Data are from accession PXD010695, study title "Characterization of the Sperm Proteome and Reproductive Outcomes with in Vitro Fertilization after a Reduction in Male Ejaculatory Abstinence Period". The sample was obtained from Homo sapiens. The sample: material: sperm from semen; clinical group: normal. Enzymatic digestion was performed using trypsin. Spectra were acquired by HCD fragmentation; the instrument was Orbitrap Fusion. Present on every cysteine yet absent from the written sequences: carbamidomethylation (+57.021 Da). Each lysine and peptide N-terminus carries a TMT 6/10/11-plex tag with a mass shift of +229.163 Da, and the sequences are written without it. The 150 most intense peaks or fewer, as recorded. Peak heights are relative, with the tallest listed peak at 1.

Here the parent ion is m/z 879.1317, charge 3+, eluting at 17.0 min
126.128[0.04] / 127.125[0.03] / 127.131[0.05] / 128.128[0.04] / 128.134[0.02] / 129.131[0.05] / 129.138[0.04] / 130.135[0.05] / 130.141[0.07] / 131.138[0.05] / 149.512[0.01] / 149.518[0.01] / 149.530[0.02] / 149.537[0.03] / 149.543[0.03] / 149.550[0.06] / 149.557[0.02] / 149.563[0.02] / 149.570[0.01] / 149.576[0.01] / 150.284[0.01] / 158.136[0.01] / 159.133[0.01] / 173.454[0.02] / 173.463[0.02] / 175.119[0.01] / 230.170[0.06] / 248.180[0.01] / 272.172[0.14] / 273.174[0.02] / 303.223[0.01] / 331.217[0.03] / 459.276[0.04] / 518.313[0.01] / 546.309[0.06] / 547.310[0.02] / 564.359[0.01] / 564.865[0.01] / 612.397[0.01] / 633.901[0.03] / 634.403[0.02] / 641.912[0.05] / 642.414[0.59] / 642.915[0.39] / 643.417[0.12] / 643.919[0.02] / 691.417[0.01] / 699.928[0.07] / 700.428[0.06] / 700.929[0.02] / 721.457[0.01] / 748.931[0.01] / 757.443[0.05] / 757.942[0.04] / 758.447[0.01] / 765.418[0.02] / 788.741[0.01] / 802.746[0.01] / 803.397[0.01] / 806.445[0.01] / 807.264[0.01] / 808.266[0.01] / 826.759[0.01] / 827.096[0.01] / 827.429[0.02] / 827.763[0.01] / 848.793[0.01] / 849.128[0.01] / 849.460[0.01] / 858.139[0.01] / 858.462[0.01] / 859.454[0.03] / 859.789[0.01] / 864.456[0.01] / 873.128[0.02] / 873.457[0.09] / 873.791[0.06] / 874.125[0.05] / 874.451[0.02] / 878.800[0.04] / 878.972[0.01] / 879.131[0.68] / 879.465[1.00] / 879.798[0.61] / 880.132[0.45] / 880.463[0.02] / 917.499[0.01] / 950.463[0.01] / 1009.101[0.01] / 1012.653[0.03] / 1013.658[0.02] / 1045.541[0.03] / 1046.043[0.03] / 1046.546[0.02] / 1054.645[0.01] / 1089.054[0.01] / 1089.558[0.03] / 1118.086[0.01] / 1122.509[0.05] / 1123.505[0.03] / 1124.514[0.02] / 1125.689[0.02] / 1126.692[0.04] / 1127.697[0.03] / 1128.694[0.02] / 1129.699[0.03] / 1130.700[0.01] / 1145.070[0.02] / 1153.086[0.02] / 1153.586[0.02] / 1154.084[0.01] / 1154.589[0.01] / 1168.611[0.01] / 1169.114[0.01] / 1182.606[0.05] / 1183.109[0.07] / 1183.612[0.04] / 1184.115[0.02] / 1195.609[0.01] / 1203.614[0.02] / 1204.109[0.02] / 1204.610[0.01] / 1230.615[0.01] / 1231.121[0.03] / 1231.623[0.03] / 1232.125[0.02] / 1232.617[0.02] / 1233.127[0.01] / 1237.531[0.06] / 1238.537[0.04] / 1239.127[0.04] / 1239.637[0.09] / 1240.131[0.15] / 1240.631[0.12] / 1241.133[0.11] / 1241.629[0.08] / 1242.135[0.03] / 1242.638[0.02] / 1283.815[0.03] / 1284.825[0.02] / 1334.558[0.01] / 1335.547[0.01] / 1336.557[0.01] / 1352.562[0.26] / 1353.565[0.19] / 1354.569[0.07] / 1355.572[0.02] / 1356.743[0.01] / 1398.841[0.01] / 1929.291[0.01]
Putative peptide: TQSPCFGDDDPAKKEPR - very high
Modified residues: only the fixed ones
Molecular formula: C105[13C]12H186N27[15N]3O36S
Theoretical neutral mass: 2634.3680 Da
Bond coverage: 11 of 16
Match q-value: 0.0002
Annotated peaks: reporter ion at 126.128 | reporter ion at 127.125 | reporter ion at 127.131 | reporter ion at 128.128 | reporter ion at 128.134 | reporter ion at 129.131 | reporter ion at 129.138 | reporter ion at 130.135 | reporter ion at 130.141 | reporter ion at 131.138 | y(1) at 175.119 | whole tag at 230.170 | y(2) at 272.172 | y(2) isotope at 273.174 | a(1) at 303.223 | b(1) at 331.217 | b(2) at 459.276 | a(3) at 518.313 | b(3) at 546.309 | b(3) isotope at 547.310 | y(7)-NH3++ at 633.901 | y(7)-NH3++ isotope at 634.403 | y(7)++ at 642.414 | y(7)++ isotope at 642.915 | y(7)++ 2nd isotope at 643.417 | y(7)++ 3rd isotope at 643.919 | y(8)-NH3++ at 691.417 | y(8)++ at 699.928 | y(8)++ isotope at 700.428 | y(8)++ 2nd isotope at 700.929 | y(9)-NH3++ at 748.931 | y(9)++ at 757.443 | y(9)++ isotope at 757.942 | y(9)++ 2nd isotope at 758.447 | b(5) at 803.397 | y(10)-NH3++ at 806.445 | parent-H2O+++ at 873.128 | parent-NH3+++ at 873.457 | parent-NH3+++ isotope at 873.791 | parent-NH3+++ 2nd isotope at 874.125 | parent+++ at 879.131 | parent+++ isotope at 879.465 | parent+++ 2nd isotope at 879.798 | parent+++ 3rd isotope at 880.132 | b(6) at 950.463 | int. PAKKE at 1012.653 | int. PAKKE isotope at 1013.658 | y(14)++ at 1045.541 | y(14)++ isotope at 1046.043 | y(14)++ 2nd isotope at 1046.546 | y(15)++ at 1089.054 | y(15)++ isotope at 1089.558 | b(14)++ at 1118.086 | b(8) at 1122.509 | b(8) isotope at 1123.505 | b(8) 2nd isotope at 1124.514 | y(16)++ at 1153.086 | y(16)++ isotope at 1153.586 | y(16)++ 2nd isotope at 1154.084 | y(16)++ 3rd isotope at 1154.589 | b(15)++ at 1182.606 | b(15)++ isotope at 1183.109 | b(15)++ 2nd isotope at 1183.612 | b(15)++ 3rd isotope at 1184.115 | b(16)++ at 1231.121 | b(16)++ isotope at 1231.623 | b(16)++ 2nd isotope at 1232.125 | b(16)++ 3rd isotope at 1232.617 | b(9) at 1237.531 | b(9) isotope at 1238.537 | y(7) at 1283.815 | y(7) isotope at 1284.825 | b(10)-H2O at 1334.558 | b(10)-NH3 at 1335.547 | b(10)-NH3 isotope at 1336.557 | b(10) at 1352.562 | b(10) isotope at 1353.565 | b(10) 2nd isotope at 1354.569 | b(10) 3rd isotope at 1355.572 | y(8) at 1398.841